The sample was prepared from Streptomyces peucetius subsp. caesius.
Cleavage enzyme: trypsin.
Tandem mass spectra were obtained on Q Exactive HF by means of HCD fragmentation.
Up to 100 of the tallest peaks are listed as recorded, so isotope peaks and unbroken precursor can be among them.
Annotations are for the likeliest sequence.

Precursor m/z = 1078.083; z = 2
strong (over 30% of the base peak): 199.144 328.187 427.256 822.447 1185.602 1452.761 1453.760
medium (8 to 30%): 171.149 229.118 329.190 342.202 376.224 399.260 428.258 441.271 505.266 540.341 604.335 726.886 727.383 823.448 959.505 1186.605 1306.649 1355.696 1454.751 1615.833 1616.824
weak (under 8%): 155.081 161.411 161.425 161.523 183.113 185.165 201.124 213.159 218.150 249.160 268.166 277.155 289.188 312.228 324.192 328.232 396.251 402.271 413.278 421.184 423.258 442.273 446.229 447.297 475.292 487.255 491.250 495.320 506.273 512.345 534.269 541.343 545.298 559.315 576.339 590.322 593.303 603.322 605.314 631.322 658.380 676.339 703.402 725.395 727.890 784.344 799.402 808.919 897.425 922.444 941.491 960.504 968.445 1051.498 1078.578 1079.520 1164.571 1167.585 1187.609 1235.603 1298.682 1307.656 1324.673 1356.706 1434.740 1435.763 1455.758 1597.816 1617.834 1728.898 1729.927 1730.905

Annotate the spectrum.
y_2 = 218.15; y_3 = 289.19; y_4 = 402.27; y_7 = 725.40; y_8 = 822.45; y_9 = 959.51; y_11 = 1185.60; y_11²⁺ = 593.30; y_12 = 1298.68; y_13 = 1355.70; y_14 = 1452.76; y_14²⁺ = 726.89; y_15 = 1615.83; y_16 = 1728.90; b_2 = 199.14; b_3 = 328.19; b_4 = 427.26; b_5 = 540.34; b_6 = 703.40; y_2-NH3 = 201.12; y_9-H2O = 941.49; y_11-H2O = 1167.59; y_14-H2O = 1434.74; y_15-H2O = 1597.82; y_15-H2O²⁺ = 799.40; a_2 = 171.15; a_4 = 399.26; a_5 = 512.35; internal PG = 155.08; internal VL-CO = 185.17; internal VL = 213.16; internal VE = 229.12; internal LY-CO = 249.16; internal PGL = 268.17; internal LY = 277.16; internal EVL-H2O = 324.19; internal EVL = 342.20; internal VLY = 376.22; internal EHPG = 421.18; internal VEVL = 441.27; internal EVLY = 505.27; internal PGHEI = 534.27; internal PGLPEH = 631.32; b_3 M+1 = 329.19; b_4 M+1 = 428.26; internal VEVL M+1 = 442.27; internal EVLY M+1 = 506.27; b_5 M+1 = 541.34; y_14²⁺ M+1 = 727.38; y_14²⁺ M+2 = 727.89; y_8 M+1 = 823.45; y_9 M+1 = 960.50; y_11 M+1 = 1186.61; y_11 M+2 = 1187.61; y_13 M+1 = 1356.71; y_14 M+1 = 1453.76; y_14 M+2 = 1454.75; y_14 M+3 = 1455.76; y_15 M+1 = 1616.82; y_15 M+2 = 1617.83

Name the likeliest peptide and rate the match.
VVEVLYPGLPEHPGHEIAAK
ID confidence: firm

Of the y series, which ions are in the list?
y2, y3, y4, y7, y8, y9, y11, y12, y13, y14, y15 and y16.

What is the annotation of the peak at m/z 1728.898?
Identity of m/z 1728.898: y_16 - the last 16 residues (LYPGLPEHPGHEIAAK), charge 1+.

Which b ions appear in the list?
b2, b3, b4, b5 and b6.